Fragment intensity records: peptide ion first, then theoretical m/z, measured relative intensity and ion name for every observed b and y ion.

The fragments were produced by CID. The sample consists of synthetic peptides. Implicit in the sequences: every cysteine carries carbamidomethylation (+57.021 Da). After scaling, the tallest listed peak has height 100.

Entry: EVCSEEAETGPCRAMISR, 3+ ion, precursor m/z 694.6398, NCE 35
229.118 / 4 [b2]
262.151 / 4 [y2]
375.235 / 4 [y3]
389.149 / 2 [b3]
495.752 / 35 [y8++]
506.276 / 6 [y4]
524.263 / 56 [y9++]
574.787 / 46 [y10++]
577.313 / 8 [y5]
605.224 / 4 [b5]
639.308 / 44 [y11++]
739.348 / 90 [y13++]
788.822 / 4 [b14++]
803.869 / 50 [y14++]
805.303 / 6 [b7]
847.385 / 100 [y15++]
927.401 / 98 [y16++]
934.346 / 2 [b8]
976.935 / 6 [y17++]

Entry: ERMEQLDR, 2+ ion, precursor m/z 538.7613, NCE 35
175.119 / 28 [y1]
286.151 / 5 [b2]
290.146 / 5 [y2]
403.230 / 7 [y3]
417.191 / 3 [b3]
474.240 / 100 [y7++]
531.289 / 22 [y4]
546.234 / 9 [b4]
660.331 / 9 [y5]
674.293 / 7 [b5]
787.377 / 7 [b6]
791.372 / 22 [y6]
902.404 / 62 [b7]

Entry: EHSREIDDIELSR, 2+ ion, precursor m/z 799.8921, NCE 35
262.151 / 1 [y2]
267.109 / 1 [b2]
366.698 / 2 [y6++]
375.235 / 18 [y3]
504.278 / 5 [y4]
510.242 / 4 [b4]
548.257 / 3 [b9++]
612.778 / 8 [b10++]
617.362 / 93 [y5]
623.325 / 3 [y10++]
639.284 / 4 [b5]
669.320 / 7 [b11++]
732.389 / 100 [y6]
735.371 / 79 [y12++]
752.369 / 49 [b6]
847.416 / 2 [y7]
867.396 / 79 [b7]
960.500 / 8 [y8]
982.422 / 71 [b8]
1089.542 / 9 [y9]
1095.506 / 6 [b9]
1224.549 / 19 [b10]
1337.633 / 5 [b11]
1424.665 / 6 [b12]

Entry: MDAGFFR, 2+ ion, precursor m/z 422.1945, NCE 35
175.119 / 4 [y1]
247.075 / 55 [b2]
299.161 / 2 [y5++]
318.112 / 23 [b3]
322.187 / 13 [y2]
356.674 / 7 [y6++]
375.133 / 4 [b4]
469.256 / 13 [y3]
522.202 / 6 [b5]
526.277 / 36 [y4]
597.314 / 100 [y5]
669.270 / 2 [b6]
712.341 / 53 [y6]

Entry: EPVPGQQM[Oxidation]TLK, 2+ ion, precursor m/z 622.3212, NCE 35
326.171 / 1 [b3]
459.739 / 100 [y8++]
508.280 / 2 [y4]
509.273 / 6 [y9++]
608.304 / 3 [b6]
636.339 / 3 [y5]
764.397 / 1 [y6]
821.419 / 1 [y7]
918.471 / 9 [y8]

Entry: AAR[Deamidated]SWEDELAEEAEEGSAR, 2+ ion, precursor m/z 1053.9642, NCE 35
333.188 / 1 [y3]
387.199 / 2 [b4]
390.210 / 32 [y4]
519.252 / 44 [y5]
524.731 / 1 [y10++]
573.278 / 2 [b5]
630.281 / 3 [b11++]
648.295 / 55 [y6]
694.802 / 1 [b12++]
702.321 / 9 [b6]
703.307 / 3 [y13++]
719.332 / 90 [y7]
767.829 / 2 [y14++]
817.348 / 10 [b7]
848.374 / 100 [y8]
860.868 / 2 [y15++]
887.874 / 2 [b16++]
904.384 / 4 [y16++]
931.390 / 3 [b17++]
946.390 / 11 [b8]
977.417 / 97 [y9]
982.927 / 10 [y17++]
1018.446 / 3 [y18++]
1048.454 / 19 [y10]
1059.474 / 1 [b9]
1130.511 / 26 [b10]
1161.538 / 57 [y11]
1259.554 / 40 [b11]
1290.581 / 32 [y12]
1388.596 / 27 [b12]
1405.608 / 57 [y13]
1459.634 / 23 [b13]
1534.650 / 39 [y14]
1588.676 / 23 [b14]
1717.719 / 14 [b15]
1720.730 / 13 [y15]
1774.740 / 5 [b16]
1807.762 / 42 [y16]
1861.772 / 5 [b17]
1932.809 / 1 [b18]

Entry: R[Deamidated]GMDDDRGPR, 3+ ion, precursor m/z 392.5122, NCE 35
243.151 / 8 [y4++]
300.664 / 100 [y5++]
329.193 / 2 [y3]
358.178 / 12 [y6++]
415.691 / 14 [y7++]
481.211 / 11 [y8++]
509.722 / 15 [y9++]
576.208 / 6 [b5]

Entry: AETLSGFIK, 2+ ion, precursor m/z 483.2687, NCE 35
147.113 / 2 [y1]
201.087 / 37 [b2]
232.647 / 2 [y4++]
260.197 / 4 [y2]
302.135 / 11 [b3]
383.229 / 7 [y7++]
407.265 / 3 [y3]
415.219 / 15 [b4]
447.750 / 5 [y8++]
464.287 / 17 [y4]
502.251 / 7 [b5]
551.319 / 27 [y5]
559.272 / 2 [b6]
664.403 / 19 [y6]
706.341 / 2 [b7]
765.451 / 100 [y7]
819.425 / 9 [b8]

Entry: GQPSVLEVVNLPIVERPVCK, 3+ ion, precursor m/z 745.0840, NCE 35
662.874 / 3 [y11++]
712.408 / 4 [y12++]
761.942 / 3 [y13++]
826.464 / 7 [y14++]
883.006 / 18 [y15++]
932.540 / 3 [y16++]
976.056 / 3 [y17++]
1024.582 / 100 [y18++]

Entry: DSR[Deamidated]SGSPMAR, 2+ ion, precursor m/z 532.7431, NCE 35
175.119 / 3 [y1]
203.066 / 5 [b2]
246.156 / 4 [y2]
281.144 / 2 [y5++]
360.151 / 38 [b3]
377.197 / 1 [y3]
431.714 / 31 [y8++]
447.183 / 20 [b4]
474.249 / 41 [y4]
475.230 / 15 [y9++]
504.205 / 4 [b5]
561.281 / 13 [y5]
591.237 / 10 [b6]
618.303 / 40 [y6]
688.290 / 1 [b7]
705.335 / 100 [y7]
819.330 / 2 [b8]
890.367 / 2 [b9]

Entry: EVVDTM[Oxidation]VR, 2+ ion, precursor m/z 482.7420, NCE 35
175.119 / 16 [y1]
229.118 / 18 [b2]
261.639 / 2 [y4++]
274.187 / 28 [y2]
319.152 / 1 [y5++]
328.187 / 8 [b3]
368.687 / 93 [y6++]
418.221 / 6 [y7++]
421.223 / 27 [y3]
443.214 / 8 [b4]
522.270 / 39 [y4]
544.261 / 3 [b5]
637.297 / 100 [y5]
691.297 / 2 [b6]
736.366 / 47 [y6]
790.365 / 3 [b7]

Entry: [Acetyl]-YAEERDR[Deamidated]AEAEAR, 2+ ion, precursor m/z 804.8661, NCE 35
246.156 / 42 [y2]
277.118 / 3 [b2]
323.661 / 4 [y6++]
375.199 / 6 [y3]
402.204 / 100 [y7++]
403.669 / 3 [b6++]
406.161 / 13 [b3]
446.236 / 43 [y4]
459.717 / 2 [y8++]
482.212 / 3 [b7++]
535.203 / 20 [b4]
537.768 / 27 [y9++]
575.278 / 6 [y5]
582.252 / 3 [b9++]
602.289 / 43 [y10++]
617.770 / 13 [b10++]
646.315 / 41 [y6]
666.811 / 5 [y11++]
682.292 / 2 [b11++]
691.305 / 28 [b5]
702.329 / 11 [y12++]
717.810 / 13 [b12++]
918.428 / 8 [y8]
963.417 / 8 [b7]
1034.454 / 2 [b8]
1163.496 / 33 [b9]
1203.571 / 5 [y10]
1234.533 / 9 [b10]
1332.614 / 1 [y11]
1363.576 / 80 [b11]
1403.651 / 1 [y12]
1434.613 / 13 [b12]